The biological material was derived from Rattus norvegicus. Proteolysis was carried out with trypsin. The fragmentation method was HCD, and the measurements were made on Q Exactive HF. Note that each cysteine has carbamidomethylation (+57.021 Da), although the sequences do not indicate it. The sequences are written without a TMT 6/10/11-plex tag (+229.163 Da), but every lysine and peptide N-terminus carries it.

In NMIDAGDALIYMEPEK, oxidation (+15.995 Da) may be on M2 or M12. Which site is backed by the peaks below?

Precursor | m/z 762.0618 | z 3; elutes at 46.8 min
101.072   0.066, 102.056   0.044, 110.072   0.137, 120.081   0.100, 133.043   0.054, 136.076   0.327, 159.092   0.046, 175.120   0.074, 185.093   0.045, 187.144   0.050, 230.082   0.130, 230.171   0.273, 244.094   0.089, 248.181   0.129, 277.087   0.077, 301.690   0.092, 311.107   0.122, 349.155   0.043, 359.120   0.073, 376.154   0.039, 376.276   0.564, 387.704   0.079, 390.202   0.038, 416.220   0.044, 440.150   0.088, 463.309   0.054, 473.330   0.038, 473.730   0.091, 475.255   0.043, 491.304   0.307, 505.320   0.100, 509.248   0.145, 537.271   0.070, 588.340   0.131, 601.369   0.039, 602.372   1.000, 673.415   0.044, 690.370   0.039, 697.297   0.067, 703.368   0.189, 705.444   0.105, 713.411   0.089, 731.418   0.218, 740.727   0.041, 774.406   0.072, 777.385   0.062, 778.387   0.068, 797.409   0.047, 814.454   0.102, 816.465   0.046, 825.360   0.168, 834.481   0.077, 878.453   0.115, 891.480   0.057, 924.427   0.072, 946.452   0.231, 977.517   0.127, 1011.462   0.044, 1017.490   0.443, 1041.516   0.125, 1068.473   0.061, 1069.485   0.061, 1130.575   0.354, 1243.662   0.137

Result: site M12, NMIDAGDALIYM[+15.9949]EPEK. The signal assigned to b7 at 946.452, b8 at 1017.490 and b9 at 1130.575 is compatible with M12 and not with M2.

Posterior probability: 0.99
Peaks accounted for: E immonium = 102.056 | Y immonium = 136.076 | intact tag = 230.171 | DAG internal = 244.094 | M[+15.9949]E internal = 277.087 | y3^2 = 301.690 | YM[+15.9949] internal = 311.107 | DAGD internal = 359.120 | y1 = 376.276 | YM[+15.9949]E internal = 440.150 | b2 = 475.255 | y2 = 505.320 | b3 = 588.340 | y3 = 602.372 | b4 = 703.368 | y4-H2O = 713.411 | y4 = 731.418 | precursor-CH4SO^3 = 740.727 | b5 = 774.406 | y5-CH4SO = 814.454 | y5 = 878.453 | b7 = 946.452 | y6-CH4SO = 977.517 | b8 = 1017.490 | y6 = 1041.516 | b9 = 1130.575 | b10 = 1243.662